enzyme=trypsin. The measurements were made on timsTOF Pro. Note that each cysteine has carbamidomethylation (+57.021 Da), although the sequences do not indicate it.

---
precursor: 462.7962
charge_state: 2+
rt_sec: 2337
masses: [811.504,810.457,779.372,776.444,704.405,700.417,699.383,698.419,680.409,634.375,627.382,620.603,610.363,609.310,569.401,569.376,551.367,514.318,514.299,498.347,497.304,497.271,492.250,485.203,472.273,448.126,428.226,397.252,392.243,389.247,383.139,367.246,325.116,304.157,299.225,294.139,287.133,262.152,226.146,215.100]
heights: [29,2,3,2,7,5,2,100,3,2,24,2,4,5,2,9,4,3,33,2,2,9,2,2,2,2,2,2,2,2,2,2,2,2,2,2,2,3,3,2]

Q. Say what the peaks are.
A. 514.299 y4, 627.382 y5 +L, 698.419 y6 +A, 811.504 y7 +I, 287.133 y2-NH3, 497.271 y4-NH3, 680.409 y6-H2O, 397.252 y7-H2O++, 367.246 internal PLR

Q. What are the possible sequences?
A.
#1 IIALPLRE [99%]

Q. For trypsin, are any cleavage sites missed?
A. Yes, 1: after R7.